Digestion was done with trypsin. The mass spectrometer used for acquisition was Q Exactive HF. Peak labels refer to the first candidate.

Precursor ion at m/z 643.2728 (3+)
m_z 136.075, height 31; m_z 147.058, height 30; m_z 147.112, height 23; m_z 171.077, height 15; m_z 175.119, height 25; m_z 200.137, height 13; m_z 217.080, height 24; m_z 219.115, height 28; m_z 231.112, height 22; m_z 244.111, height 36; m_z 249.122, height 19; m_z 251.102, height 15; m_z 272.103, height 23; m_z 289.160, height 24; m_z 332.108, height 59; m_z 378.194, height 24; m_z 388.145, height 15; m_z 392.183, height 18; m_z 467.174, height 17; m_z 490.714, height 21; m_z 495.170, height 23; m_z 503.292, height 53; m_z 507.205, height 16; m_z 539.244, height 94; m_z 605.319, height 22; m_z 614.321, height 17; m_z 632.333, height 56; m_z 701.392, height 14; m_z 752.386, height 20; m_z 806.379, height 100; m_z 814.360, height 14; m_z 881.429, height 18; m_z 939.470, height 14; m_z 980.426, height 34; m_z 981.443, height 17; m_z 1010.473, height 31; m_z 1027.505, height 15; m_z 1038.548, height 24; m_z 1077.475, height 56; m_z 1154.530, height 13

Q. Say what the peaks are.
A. y1 175.119; y2 289.160; y4 503.292; y5 632.333; y6 806.379; y7 980.426; y7^2 490.714; y8 1077.475; y8^2 539.244; b2 217.080; b3 332.108; b4 495.170; y5-H2O 614.321; a4 467.174; internal PC(+71.04)-CO 244.111; internal PC(+71.04) 272.103; internal DYL 392.183; internal DDYL 507.205; Y immonium 136.075

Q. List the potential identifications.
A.
#1 TDDYLDQPC(+71.04)C(+71.04)ETINR, fairly confident

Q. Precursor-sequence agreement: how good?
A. Against the calculated m/z of 643.2769, the error is -6.3 ppm.